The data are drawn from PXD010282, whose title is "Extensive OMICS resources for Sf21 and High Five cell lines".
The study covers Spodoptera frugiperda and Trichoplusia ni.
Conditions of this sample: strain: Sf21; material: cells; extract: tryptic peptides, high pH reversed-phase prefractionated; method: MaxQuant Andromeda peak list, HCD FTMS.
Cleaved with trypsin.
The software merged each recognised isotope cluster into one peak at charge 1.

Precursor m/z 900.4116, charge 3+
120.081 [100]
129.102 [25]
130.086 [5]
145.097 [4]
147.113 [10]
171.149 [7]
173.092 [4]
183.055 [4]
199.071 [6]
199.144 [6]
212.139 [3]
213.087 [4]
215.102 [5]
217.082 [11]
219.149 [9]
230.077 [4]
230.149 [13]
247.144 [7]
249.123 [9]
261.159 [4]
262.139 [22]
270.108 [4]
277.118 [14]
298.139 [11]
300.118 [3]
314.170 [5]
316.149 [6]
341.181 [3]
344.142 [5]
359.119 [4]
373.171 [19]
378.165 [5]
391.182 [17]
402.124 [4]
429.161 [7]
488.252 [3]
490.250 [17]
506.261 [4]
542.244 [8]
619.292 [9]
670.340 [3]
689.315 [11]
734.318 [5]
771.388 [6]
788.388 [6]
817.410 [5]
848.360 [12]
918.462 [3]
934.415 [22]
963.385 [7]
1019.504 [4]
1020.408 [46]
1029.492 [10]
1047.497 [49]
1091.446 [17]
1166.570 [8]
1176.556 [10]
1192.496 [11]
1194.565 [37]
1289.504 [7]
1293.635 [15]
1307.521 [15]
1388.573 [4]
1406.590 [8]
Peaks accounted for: 147.113 is y1; 262.139 is y2; 391.182 is y3; 490.250 is y4; 619.292 is y5; 734.318 is y6; 848.360 is y7; 963.385 is y8; 1020.408 is y9; 1091.446 is y10; 1192.496 is y11; 1307.521 is y12; 1406.590 is y13; 277.118 is b2; 378.165 is b3; 506.261 is b4; 934.415 is b8; 1047.497 is b9; 1194.565 is b10; 1293.635 is b11; 129.102 is y1-H2O; 130.086 is y1-NH3; 373.171 is y3-H2O; 1289.504 is y12-H2O; 1388.573 is y13-H2O; 488.252 is b4-H2O; 1029.492 is b9-H2O; 1176.556 is b10-H2O; 249.123 is a2; 1019.504 is a9; 1166.570 is a10; 145.097 is TA-CO internal; 171.149 is VV-CO internal; 173.092 is TA internal; 199.071 is SE-H2O internal; 199.144 is VV internal; 212.139 is TK-H2O internal; 213.087 is PD internal; 215.102 is VD internal; 217.082 is SE internal; 219.149 is FV-CO internal; 230.077 is DN internal; 230.149 is TK internal; 247.144 is FV internal; 261.159 is LF internal; 298.139 is VDT-H2O internal; 300.118 is PDS internal; 314.170 is VVD internal; 316.149 is VDT internal; 341.181 is KPD internal; 344.142 is DEV internal; 359.119 is NDE internal; 402.124 is GDND internal; 429.161 is PDSE internal; 542.244 is PDSEL internal; 689.315 is PDSELF internal; 120.081 is immonium F
What it could be:
  FETKPDSELFVVDTAGDNDEVEDK	99%
Elemental formula: C116H175N27O47
Intensity explained: 96%
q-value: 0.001
Neutral mass: 2698.213 Da